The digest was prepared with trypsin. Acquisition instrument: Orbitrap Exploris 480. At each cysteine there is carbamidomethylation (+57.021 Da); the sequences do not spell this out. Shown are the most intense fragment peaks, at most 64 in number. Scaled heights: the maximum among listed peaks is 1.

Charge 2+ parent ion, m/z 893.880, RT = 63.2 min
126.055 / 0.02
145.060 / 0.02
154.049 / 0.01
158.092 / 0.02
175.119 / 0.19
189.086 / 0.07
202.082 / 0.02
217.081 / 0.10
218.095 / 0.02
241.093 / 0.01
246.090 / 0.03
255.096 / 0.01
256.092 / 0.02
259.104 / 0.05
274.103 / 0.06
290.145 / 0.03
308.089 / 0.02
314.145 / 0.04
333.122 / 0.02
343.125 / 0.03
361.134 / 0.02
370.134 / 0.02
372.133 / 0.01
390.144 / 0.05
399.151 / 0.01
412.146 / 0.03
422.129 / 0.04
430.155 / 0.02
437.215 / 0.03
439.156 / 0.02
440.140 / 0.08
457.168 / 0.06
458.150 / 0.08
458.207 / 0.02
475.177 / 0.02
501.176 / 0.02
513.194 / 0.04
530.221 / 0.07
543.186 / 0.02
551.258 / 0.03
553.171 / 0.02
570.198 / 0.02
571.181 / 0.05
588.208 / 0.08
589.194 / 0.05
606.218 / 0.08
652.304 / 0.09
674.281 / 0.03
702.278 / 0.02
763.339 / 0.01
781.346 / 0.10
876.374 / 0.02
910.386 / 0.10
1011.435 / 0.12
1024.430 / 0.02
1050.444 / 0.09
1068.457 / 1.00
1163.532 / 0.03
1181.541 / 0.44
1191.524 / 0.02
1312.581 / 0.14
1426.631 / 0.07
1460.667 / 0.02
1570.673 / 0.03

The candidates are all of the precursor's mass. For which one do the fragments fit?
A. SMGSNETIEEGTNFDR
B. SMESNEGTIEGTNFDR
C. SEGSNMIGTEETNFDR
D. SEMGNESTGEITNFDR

The answer is C, SEGSNMIGTEETNFDR. Ion types: b and y; matched: 7 for A, 5 for B, 18 for C and 7 for D.

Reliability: near certain, 99%
Interpreted peaks: internal GS (145.060) | y1-NH3+ (158.092) | y1+ (175.119) | a2+ (189.086) | internal SN (202.082) | b2+ (217.081) | internal NM-CO (218.095) | internal GSN-H2O (241.093) | internal NM (246.090) | b3-H2O+ (256.092) | internal GSN (259.104) | b3+ (274.103) | y2+ (290.145) | internal SNM (333.122) | b4-H2O+ (343.125) | b4+ (361.134) | internal GSNM (390.144) | y3+ (437.215) | b5-H2O+ (457.168) | b5-NH3+ (458.150) | b5+ (475.177) | y4+ (551.258) | b6-H2O+ (588.208) | b6-NH3+ (589.194) | b6+ (606.218) | y5+ (652.304) | b7-NH3+ (702.278) | y6-H2O+ (763.339) | y6+ (781.346) | y7+ (910.386) | y8+ (1011.435) | y9-H2O+ (1050.444) | y9+ (1068.457) | y10-H2O+ (1163.532) | y10+ (1181.541) | y11+ (1312.581) | y12+ (1426.631) | y14+ (1570.673)